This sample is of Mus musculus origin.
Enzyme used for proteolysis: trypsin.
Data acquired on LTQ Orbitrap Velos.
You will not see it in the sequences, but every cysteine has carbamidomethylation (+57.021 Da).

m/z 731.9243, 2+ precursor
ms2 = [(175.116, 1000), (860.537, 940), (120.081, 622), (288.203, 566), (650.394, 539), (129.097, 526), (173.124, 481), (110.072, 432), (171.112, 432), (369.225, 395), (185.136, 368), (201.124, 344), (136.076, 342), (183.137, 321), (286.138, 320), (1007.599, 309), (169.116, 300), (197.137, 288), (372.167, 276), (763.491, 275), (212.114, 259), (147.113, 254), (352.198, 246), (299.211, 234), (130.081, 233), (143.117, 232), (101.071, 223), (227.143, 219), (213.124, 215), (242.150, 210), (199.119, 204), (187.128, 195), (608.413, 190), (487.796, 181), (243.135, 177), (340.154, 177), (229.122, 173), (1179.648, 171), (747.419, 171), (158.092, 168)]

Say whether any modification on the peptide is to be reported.
The answer is no.

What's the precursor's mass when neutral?
1461.834 Da, i.e. (m/z − 1.00728) × 2.

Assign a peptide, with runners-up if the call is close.
1) VALGDFPLPLAPPR, probability 0.99

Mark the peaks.
| m/z | ion |
|---|---|
| 175.12 | y1 |
| 860.54 | y8 |
| 120.08 | imm. F |
| 650.39 | y6 |
| 171.11 | b2 |
| 369.23 | y3 |
| 286.14 | int(LGD) |
| 1007.60 | y9 |
| 763.49 | y7 |
| 352.20 | y3-NH3 |
| 143.12 | a2 |
| 242.15 | int(ALG) |
| 1179.65 | y11 |
| 158.09 | y1-NH3 |

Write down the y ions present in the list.
y1, y3, y6, y7, y8, y9 and y11.

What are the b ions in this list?
b2.

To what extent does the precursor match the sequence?
The calculated m/z is 731.9245, so the error is -0.2 ppm.